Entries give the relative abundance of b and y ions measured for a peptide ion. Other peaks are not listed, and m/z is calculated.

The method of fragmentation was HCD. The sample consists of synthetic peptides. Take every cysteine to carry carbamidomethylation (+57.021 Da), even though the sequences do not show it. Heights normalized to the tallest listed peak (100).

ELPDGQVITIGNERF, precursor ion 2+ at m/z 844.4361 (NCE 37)
166.086 3 y1
243.134 6 b2
322.187 17 y2
451.230 9 y3
565.273 8 y4
622.294 62 y5
640.294 2 b6
723.373 3 y13^2
735.378 30 y6
739.362 2 b7
836.426 93 y7
949.510 100 y8
1048.579 52 y9
1176.637 10 y10
1233.659 29 y11
1348.686 17 y12
1445.738 17 y13

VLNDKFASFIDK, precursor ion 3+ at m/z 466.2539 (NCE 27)
147.113 8 y1
213.160 16 b2
261.650 1 y4^2
262.140 16 y2
305.166 1 y5^2
327.203 1 b3
375.224 8 y3
394.719 1 b7^2
414.219 1 y7^2
442.230 1 b4
478.266 11 y8^2
522.292 7 y4
535.779 10 y9^2
570.325 1 b5
592.801 100 y10^2
609.324 16 y5
649.343 77 y11^2
680.361 19 y6
717.393 2 b6
788.430 1 b7
827.430 27 y7
875.462 1 b8
955.525 5 y8
1070.552 4 y9
1184.595 1 y10

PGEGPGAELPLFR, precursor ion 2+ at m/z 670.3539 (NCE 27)
155.081 51 b2
175.119 26 y1
284.124 96 b3
322.187 10 y2
341.146 87 b4
435.271 5 y3
438.198 7 b5
495.220 7 b6
500.285 59 y9^2
528.795 33 y10^2
532.324 93 y4
566.257 29 b7
593.317 14 y11^2
621.828 21 y12^2
645.408 60 y5
695.299 22 b8
774.451 65 y6
808.384 32 b9
845.488 25 y7
902.509 23 y8
999.562 100 y9
1056.584 90 y10
1165.589 8 b12
1185.626 18 y11
1242.648 30 y12

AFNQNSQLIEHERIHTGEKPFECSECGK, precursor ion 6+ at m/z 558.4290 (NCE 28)
147.113 30 y1
204.134 31 y2
219.113 75 b2
333.156 21 b3
364.165 54 y3
461.214 26 b4
493.208 17 y4
523.259 13 b13^3
557.221 54 y9^2
575.257 34 b5
580.240 31 y5
621.268 17 y10^2
645.633 19 y16^3
659.329 8 b17^3
662.289 21 b6
688.647 31 y17^3
702.344 13 b18^3
706.334 20 b12^2
734.334 71 y18^3
740.270 39 y6
764.824 23 y13^2
777.348 100 y19^3
815.042 53 y20^3
852.737 26 y21^3
869.313 20 y7
1016.381 14 y8
1113.434 37 y9

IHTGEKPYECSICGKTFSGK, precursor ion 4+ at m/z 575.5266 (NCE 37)
147.113 28 y1
204.134 21 y2
251.150 100 b2
291.166 38 y3
334.192 7 y6^2
352.198 8 b3
438.235 29 y4
442.718 12 y8^2
499.260 6 y9^2
528.261 4 b9^2
538.262 8 b5
539.282 41 y5
545.250 13 y14^3
608.277 7 b10^2
622.792 15 y11^2
651.793 5 b11^2
667.377 10 y6
687.313 16 y12^2
724.399 43 y7
768.845 15 y13^2
788.350 4 b13^2
817.371 33 y14^2
881.419 8 y15^2
884.429 68 y8
997.514 12 y9
1084.546 12 y10
1244.576 10 y11
1373.619 4 y12

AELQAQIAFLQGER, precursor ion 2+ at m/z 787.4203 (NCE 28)
175.119 7 y1
201.087 32 b2
304.162 2 y2
314.171 16 b3
361.183 19 y3
442.230 15 b4
467.261 1 y8^2
489.242 21 y4
513.267 17 b5
531.291 1 y9^2
602.326 26 y5
630.838 3 y11^2
641.325 13 b6
687.380 6 y12^2
749.394 44 y6
754.409 13 b7
820.431 100 y7
825.446 5 b8
933.515 61 y8
972.515 5 b9
1061.574 61 y9
1085.599 2 b10
1132.611 81 y10
1213.658 1 b11
1260.670 21 y11
1373.754 4 y12

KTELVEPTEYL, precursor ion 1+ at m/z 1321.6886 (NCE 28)
230.150 2 b2
359.193 3 b3
472.277 6 b4
571.345 25 b5
622.308 31 y5
700.388 100 b6
751.351 15 y6
797.440 6 b7
850.419 3 y7
898.488 8 b8
963.503 3 y8
1027.531 36 b9
1092.546 2 y9
1190.594 38 b10
1193.594 3 y10

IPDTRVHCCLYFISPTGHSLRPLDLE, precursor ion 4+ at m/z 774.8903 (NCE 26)
148.060 26 y1
211.144 32 b2
261.145 9 y2
326.171 13 b3
490.243 18 b8^2
540.296 23 y9^2
568.807 8 y10^2
570.258 50 b9^2
586.308 20 y5
626.800 36 b10^2
667.857 50 y12^2
708.332 31 b11^2
711.373 51 y13^2
719.012 13 b18^3
748.023 12 b19^3
760.038 19 y19^3
767.915 42 y14^2
781.866 47 b12^2
805.724 9 y20^3
819.447 27 b7
837.751 15 b21^3
838.408 36 b13^2
841.449 62 y15^2
855.493 17 y7
881.924 21 b14^2
922.981 66 y16^2
924.463 42 y23^3
942.525 44 y8
946.139 21 b24^3
962.806 32 y24^3
979.523 21 y17^2
983.834 15 b25^3
995.157 100 y25^3
1009.485 12 b17^2
1059.538 9 y18^2
1136.606 12 y10
1139.553 9 y19^2
1304.649 11 b22^2
1334.706 18 y12
1421.738 15 y13

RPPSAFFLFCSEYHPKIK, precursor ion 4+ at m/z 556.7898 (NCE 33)
147.113 26 y1
255.145 2 b5^2
260.197 24 y2
328.679 11 b6^2
388.292 7 y3
402.214 14 b7^2
438.246 8 b4
457.758 2 y7^2
458.756 9 b8^2
485.345 59 y4
501.274 10 y8^2
509.283 61 b5
581.290 52 y9^2
622.404 11 y5
654.824 58 y10^2
655.821 16 b11^2
656.352 100 b6
711.366 22 y11^2
784.900 6 y12^2
785.467 16 y6
803.420 60 b7
914.509 10 y7
916.504 18 b8
1001.541 30 y8
1161.572 15 y9
1308.641 6 y10
1310.635 2 b11